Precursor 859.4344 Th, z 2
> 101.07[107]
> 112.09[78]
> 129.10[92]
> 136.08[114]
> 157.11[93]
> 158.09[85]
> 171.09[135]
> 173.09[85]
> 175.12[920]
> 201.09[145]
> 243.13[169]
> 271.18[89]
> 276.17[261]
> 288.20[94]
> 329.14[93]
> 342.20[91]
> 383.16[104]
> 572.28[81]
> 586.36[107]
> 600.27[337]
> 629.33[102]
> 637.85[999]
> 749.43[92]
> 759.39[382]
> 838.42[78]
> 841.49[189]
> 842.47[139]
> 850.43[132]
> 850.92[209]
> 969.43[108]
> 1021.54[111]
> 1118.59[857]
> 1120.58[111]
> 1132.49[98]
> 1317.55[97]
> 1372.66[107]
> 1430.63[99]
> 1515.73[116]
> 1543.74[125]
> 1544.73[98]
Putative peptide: AEQDRPGSQYGQLIR
Match confidence: confident, 99%
Modifications: none | Elemental formula: C72H116N24O25 | Precursor mass error: -0.1 ppm | Intensity explained: 75% | Backbone bonds with an ion: 9 of 14 | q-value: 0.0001 | Protein match: Uridylate kinase (NCU02812, Q7SEK2) | Organism: Neurospora crassa | Order taken from the database: A1-E2, G7-Q9, G11-L13
What each peak is:
101.07,Q immonium
112.09,R-NH3 immonium
136.08,Y immonium
157.11,y1-H2O
158.09,y1-NH3
173.09,a2
175.12,y1
201.09,b2
271.18,y2-NH3
288.20,y2
329.14,b3
572.28,a5
586.36,y5
600.27,b5
629.33,y11-NH3++
637.85,y11++
749.43,y6
759.39,y13++
850.43,parent-H2O++
850.92,parent-NH3++
969.43,b9
1021.54,y9
1118.59,y10
1132.49,b10
1543.74,b14

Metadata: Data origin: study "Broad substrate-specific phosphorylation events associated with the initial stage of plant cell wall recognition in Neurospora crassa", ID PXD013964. This sample is of Neurospora crassa origin. The sample: strain: FGSC 2489; genotype: wild type; medium: Vogel's salts, pre-grown on 2% sucrose; treatment: glucomannodextrins; dose: 2 mM; time: 2 minute. The protease here was trypsin. Which instrument? Q Exactive.